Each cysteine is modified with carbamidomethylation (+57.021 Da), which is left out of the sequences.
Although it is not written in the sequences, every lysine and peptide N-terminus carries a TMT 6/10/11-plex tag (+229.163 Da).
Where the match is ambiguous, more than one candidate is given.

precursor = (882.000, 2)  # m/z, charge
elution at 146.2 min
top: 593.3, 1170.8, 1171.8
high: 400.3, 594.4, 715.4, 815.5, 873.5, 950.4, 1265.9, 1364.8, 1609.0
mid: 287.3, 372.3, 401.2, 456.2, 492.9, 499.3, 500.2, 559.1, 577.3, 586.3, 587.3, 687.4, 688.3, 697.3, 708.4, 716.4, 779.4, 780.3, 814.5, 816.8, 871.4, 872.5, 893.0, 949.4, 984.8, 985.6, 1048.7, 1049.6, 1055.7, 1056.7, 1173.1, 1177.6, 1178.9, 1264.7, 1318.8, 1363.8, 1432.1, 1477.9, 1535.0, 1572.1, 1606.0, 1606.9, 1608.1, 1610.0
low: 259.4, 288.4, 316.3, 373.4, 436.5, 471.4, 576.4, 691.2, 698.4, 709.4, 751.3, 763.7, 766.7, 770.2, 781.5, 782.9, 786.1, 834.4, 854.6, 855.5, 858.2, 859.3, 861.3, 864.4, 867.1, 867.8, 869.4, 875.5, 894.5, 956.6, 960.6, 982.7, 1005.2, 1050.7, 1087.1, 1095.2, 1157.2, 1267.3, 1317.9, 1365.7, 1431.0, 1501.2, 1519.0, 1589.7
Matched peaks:
287.3 → b1
372.3 → a2
400.3 → b2
401.2 → b2 iso1
471.4 → a3
499.3 → b3
500.2 → b3 iso1
576.4 → y5-NH3
586.3 → b4
587.3 → b4 iso1
593.3 → y5
687.4 → a5
697.3 → b5-H2O
708.4 → y6
709.4 → y6 iso1
715.4 → b5
716.4 → b5 iso1
779.4 → y7
814.5 → b6
871.4 → b7
872.5 → b7 iso1
875.5 → y8-NH3
949.4 → y9
956.6 → a8
984.8 → b8
985.6 → b8 iso1
1048.7 → y10
1055.7 → b9
1170.8 → b10
1177.6 → y11
1264.7 → y12
1317.9 → b11
1363.8 → y13
Proposed sequence: GLVSEVGLADFLSAR (very high, 99%)
Chemical formula: C76[13C]4H132N19[15N]O24
Bonds covered: 11 of 14
Taxon: Paratrimastix pyriformis
Residues whose order the peaks leave open: L12-R15

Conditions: Taxon: Paratrimastix pyriformis. The sample: material: cells; tmt channels: differential centrifugation subcellular fractions (LOPIT). Proteins were subjected to digestion with trypsin. Fragmentation: CID; instrument: Orbitrap Fusion. Expect fragment mass errors of up to 0.5 m/z.